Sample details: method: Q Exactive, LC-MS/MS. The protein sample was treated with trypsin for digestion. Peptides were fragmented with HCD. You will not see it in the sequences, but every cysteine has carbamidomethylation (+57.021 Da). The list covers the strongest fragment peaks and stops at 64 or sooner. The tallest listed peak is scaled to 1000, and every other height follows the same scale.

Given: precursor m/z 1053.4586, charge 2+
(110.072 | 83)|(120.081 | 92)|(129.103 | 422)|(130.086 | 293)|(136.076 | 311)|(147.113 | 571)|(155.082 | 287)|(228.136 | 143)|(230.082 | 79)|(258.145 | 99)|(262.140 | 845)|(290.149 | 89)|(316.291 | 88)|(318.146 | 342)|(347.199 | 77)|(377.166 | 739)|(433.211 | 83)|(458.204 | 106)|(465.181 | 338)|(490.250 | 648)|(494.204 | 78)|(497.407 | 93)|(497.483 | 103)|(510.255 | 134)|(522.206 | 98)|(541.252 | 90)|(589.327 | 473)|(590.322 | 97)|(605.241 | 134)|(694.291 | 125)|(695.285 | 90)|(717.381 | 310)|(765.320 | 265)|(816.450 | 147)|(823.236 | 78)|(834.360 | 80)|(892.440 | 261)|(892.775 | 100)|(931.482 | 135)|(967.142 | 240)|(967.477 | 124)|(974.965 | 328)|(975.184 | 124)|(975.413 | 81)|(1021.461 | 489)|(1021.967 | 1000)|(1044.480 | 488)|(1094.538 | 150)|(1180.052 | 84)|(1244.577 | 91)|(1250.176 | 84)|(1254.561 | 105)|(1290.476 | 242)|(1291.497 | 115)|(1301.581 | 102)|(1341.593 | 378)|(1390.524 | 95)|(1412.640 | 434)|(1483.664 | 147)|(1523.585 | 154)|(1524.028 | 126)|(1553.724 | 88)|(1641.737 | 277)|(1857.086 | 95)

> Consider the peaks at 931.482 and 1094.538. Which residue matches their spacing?
The separation is 163.056, consistent with tyrosine (Y) at residue mass 163.063.

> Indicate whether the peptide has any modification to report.
Yes, report oxidation on M4.

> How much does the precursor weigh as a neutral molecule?
First m/z − 1.00728, then × 2: 2104.903 Da.

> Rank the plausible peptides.
PGYM[Oxidation]GTAASCYDVQVIDDK
How sure: secure, 99%
Close rivals: none found

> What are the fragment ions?
129.103 -> y1-H2O; 130.086 -> y1-NH3; 136.076 -> Y immonium; 147.113 -> y1; 155.082 -> b2; 228.136 -> int(VQ); 262.140 -> y2; 290.149 -> a3; 318.146 -> b3; 377.166 -> y3; 458.204 -> b5-CH4SO; 465.181 -> b4; 490.250 -> y4; 494.204 -> a5; 522.206 -> b5; 589.327 -> y5; 605.241 -> b6-H2O; 694.291 -> b7; 717.381 -> y6; 765.320 -> b8; 816.450 -> y7; 834.360 -> b9-H2O; 931.482 -> y8; 1021.461 -> p-CH4SO++; 1021.967 -> p-CH4SO++ isotope; 1094.538 -> y9; 1254.561 -> y10; 1290.476 -> b12; 1341.593 -> y11; 1412.640 -> y12; 1483.664 -> y13; 1641.737 -> y15

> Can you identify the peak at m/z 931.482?
Identity of m/z 931.482: y8 - the last 8 residues (DVQVIDDK), charge 1+.

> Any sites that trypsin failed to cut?
None were missed.